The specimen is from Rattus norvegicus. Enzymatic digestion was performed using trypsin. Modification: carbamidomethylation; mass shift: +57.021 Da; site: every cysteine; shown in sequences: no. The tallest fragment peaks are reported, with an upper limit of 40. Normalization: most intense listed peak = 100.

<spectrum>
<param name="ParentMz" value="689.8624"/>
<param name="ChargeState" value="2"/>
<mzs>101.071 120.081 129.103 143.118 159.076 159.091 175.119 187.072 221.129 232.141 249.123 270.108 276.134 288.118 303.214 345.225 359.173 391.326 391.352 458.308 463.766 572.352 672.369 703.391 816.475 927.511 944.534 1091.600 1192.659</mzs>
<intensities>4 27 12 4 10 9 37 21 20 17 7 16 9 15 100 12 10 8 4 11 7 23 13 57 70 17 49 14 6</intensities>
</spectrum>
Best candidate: GETFQLMNLLGR
Conf.: 99%
Not ruled out: nothing close
Modifications: none | Molecular formula: C60H99N17O18S | Theoretical neutral mass: 1377.7075 Da | Share of listed intensity explained: 74% | From protein: RCG31965 (Mup5, A6KDY3) | Residues: 130-141 | Measured neutral mass: 1377.710 Da | Specificity: one end was not made by the enzyme | Order not fixed by the main ion series: G1-E2
Explained peaks: 101.071 [Imm-Q], 120.081 [Imm-F], 159.076 [a2], 175.119 [y1], 187.072 [b2], 221.129 [TF-CO internal], 232.141 [y2], 249.123 [TF internal], 270.108 [b3-H2O], 276.134 [FQ internal], 288.118 [b3], 345.225 [y3], 359.173 [LMN internal], 458.308 [y4], 572.352 [y5], 703.391 [y6], 816.475 [y7], 927.511 [y8-NH3], 944.534 [y8], 1091.600 [y9], 1192.659 [y10]